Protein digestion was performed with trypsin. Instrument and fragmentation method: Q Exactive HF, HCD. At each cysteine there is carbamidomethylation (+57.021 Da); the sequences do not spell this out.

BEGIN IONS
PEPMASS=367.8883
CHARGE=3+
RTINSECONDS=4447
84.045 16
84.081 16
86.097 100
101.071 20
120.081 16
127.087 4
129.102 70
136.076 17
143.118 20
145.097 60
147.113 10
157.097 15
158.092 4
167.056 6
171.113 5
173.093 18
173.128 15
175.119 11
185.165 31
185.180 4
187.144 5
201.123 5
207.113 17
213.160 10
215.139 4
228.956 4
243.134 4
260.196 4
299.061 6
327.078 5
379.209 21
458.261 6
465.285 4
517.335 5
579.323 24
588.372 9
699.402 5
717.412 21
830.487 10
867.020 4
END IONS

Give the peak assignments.
147.113 → y1
517.335 → y4
588.372 → y5
717.412 → y6
830.487 → y7
465.285 → y8^2
173.093 → b2
129.102 → y1-H2O
699.402 → y6-H2O
145.097 → a2
84.045 → imm(E-H2O)
84.081 → imm(K-NH3)
86.097 → imm(L/I)

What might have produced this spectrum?
TAVIEALKEK [very high, 99%]

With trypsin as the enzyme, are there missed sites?
Yes, 1; the enzyme did not cut after K8.

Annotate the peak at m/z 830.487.
The m/z 830.487 peak is y7, meaning the last 7 residues (IEALKEK), charge 1+.